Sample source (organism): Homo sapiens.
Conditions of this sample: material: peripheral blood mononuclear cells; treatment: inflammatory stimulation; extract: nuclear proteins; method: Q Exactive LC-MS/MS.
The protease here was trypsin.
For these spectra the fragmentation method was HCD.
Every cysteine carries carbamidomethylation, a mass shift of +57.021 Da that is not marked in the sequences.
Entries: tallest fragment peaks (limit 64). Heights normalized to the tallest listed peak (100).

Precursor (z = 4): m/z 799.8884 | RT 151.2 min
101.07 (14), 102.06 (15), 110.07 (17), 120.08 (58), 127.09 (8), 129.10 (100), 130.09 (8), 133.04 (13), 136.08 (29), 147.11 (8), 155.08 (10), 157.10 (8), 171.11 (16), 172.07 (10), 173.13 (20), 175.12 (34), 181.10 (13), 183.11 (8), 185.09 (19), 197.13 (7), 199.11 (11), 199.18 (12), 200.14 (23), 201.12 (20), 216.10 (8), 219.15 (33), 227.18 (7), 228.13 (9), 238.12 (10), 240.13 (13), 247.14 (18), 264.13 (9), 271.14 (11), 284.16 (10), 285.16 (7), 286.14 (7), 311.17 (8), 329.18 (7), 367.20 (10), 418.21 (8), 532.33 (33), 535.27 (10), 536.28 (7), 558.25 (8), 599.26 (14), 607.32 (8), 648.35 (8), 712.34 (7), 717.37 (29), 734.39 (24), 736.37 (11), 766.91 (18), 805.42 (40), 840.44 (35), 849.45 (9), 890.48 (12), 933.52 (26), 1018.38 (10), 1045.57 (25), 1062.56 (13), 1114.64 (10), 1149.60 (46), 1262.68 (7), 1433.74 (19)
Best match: AKENDENCGPTTTVFVGNISEKASDMLIR, probability 99%
Modified residues: only the fixed ones | Precursor error: +2.1 ppm | Matched intensity: 72% | Bonds covered: 14 of 28 | Neutral mass: 3195.524 Da | Order taken from the database: A1-K2, N4-D5, E6-V14, G17-N18, S24-D25, M26-I28
Peak annotations:
- 175.12: y(1)
- 532.33: y(4)
- 734.39: y(6)
- 805.42: y(7)
- 933.52: y(8)
- 1062.56: y(9)
- 1149.60: y(10)
- 1262.68: y(11)
- 1433.74: y(13)
- 717.37: y(13) 2+
- 766.91: y(14) 2+
- 840.44: y(15) 2+
- 200.14: b(2)
- 329.18: b(3)
- 558.25: b(5)
- 183.11: b(2)-NH3
- 311.17: b(3)-H2O
- 127.09: internal GP-CO
- 129.10: internal VG-CO
- 155.08: internal GP
- 157.10: internal VG
- 171.11: internal PT-CO
- 172.07: internal GN
- 173.13: internal TV-CO
- 181.10: internal PT-H2O
- 199.11: internal PT
- 199.18: internal LI-CO
- 201.12: internal TV
- 219.15: internal VF-CO
- 227.18: internal LI
- 228.13: internal NI
- 247.14: internal VF
- 271.14: internal VGN
- 285.16: internal GNI
- 418.21: internal FVGN
- 102.06: imm. E
- 120.08: imm. F
- 133.04: imm. C(cam)